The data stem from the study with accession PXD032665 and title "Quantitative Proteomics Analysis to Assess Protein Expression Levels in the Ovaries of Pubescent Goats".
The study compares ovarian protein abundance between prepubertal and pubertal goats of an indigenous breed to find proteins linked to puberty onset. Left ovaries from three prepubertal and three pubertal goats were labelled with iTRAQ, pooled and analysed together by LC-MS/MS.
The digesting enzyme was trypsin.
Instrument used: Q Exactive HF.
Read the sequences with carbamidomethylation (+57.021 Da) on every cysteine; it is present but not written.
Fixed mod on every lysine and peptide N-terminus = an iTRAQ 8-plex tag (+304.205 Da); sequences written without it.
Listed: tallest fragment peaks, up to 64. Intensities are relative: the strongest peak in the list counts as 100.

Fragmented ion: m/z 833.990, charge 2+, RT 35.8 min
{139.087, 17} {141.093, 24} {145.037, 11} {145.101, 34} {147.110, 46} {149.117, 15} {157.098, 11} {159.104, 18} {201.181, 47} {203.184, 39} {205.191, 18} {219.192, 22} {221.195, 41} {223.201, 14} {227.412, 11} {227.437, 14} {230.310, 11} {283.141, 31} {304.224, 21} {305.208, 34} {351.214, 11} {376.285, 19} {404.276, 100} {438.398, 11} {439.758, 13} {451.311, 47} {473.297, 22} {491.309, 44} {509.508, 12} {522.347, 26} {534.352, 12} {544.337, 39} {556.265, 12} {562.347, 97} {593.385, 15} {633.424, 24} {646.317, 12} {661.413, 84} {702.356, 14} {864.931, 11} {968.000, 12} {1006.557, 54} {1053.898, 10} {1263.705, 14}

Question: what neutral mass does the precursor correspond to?
Result 1665.965 Da; calc: (m/z − 1.00728) × 2.

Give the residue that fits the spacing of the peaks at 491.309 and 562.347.
The interval measures 71.038 and matches alanine (A), residue mass 71.037.

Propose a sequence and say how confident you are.
#1 VSAVPANMAAK (99%)

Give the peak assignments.
m/z 404.276: b1
m/z 562.347: b3
m/z 661.413: b4
m/z 1006.557: y7
m/z 451.311: y1
m/z 491.309: b2
m/z 544.337: b3-H2O
m/z 305.208: tag ion
m/z 522.347: y2
m/z 473.297: b2-H2O
m/z 376.285: a1
m/z 593.385: y3
m/z 1263.705: y10
m/z 534.352: a3